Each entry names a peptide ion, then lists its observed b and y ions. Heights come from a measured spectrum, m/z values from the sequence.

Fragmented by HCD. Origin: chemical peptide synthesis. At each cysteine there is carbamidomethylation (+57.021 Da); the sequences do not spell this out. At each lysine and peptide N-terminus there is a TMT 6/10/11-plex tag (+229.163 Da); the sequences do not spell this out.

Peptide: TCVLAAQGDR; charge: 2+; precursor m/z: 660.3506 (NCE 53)
175.119, int 8999 y1
290.146, int 300 y2
331.218, int 3799 b1
347.167, int 700 y3
475.226, int 300 y4
491.249, int 10000 b2
546.263, int 700 y5
590.317, int 6099 b3
617.300, int 500 y6
703.401, int 3301 b4
730.384, int 400 y7
774.438, int 900 b5
829.453, int 300 y8
989.483, int 200 y9

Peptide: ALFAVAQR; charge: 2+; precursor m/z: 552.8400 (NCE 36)
175.119, int 8301 y1
301.207, int 2600 b1
374.215, int 500 y3
414.291, int 2400 b2
544.320, int 1899 y5
561.360, int 4199 b3
632.397, int 10000 b4
691.389, int 2500 y6
731.465, int 6201 b5
802.502, int 3201 b6
804.473, int 3601 y7

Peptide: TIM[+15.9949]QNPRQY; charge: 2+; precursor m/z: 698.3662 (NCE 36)
182.081, int 682 y1
310.140, int 1591 y2
331.218, int 10000 b1
444.302, int 7158 b2
466.241, int 454 y3
543.800, int 2842 b7++
563.294, int 9092 y4
591.337, int 2273 b3
607.829, int 909 b8++
677.337, int 2615 y5
719.396, int 1591 b4
805.395, int 3181 y6
833.439, int 3635 b5
930.492, int 227 b6
952.431, int 568 y7
1065.515, int 795 y8

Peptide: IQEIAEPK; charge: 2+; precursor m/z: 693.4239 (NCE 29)
343.254, int 3401 b1
376.276, int 300 y1
471.313, int 1801 b2
473.328, int 10000 y2
600.355, int 2600 b3
602.371, int 1700 y3
673.408, int 2900 y4
713.440, int 2500 b4
784.477, int 1600 b5
786.492, int 1899 y5
913.519, int 7598 b6
915.535, int 1400 y6
1043.593, int 2800 y7

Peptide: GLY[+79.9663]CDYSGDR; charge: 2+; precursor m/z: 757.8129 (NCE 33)
175.119, int 8701 y1
287.192, int 1700 b1
347.167, int 800 y3
400.276, int 1600 b2
434.199, int 1600 y4
597.263, int 10000 y5
643.305, int 800 b3
712.290, int 800 y6
803.336, int 600 b4
918.363, int 7500 b5
1081.426, int 1200 b6
1168.458, int 500 b7
1228.434, int 800 y9
1340.507, int 2900 b9

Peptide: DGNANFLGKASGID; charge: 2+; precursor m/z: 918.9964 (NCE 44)
247.129, int 200 y2
345.197, int 10000 b1
402.219, int 3501 b2
516.262, int 8198 b3
587.299, int 3899 b4
688.390, int 1600 b9++
701.342, int 8799 b5
723.909, int 600 b10++
767.425, int 500 b11++
795.936, int 400 b12++
819.477, int 600 y6
848.410, int 3799 b6
876.499, int 1500 y7
961.494, int 1600 b7
989.583, int 600 y8
1018.516, int 1300 b8
1136.651, int 200 y9
1250.694, int 200 y10
1321.731, int 100 y11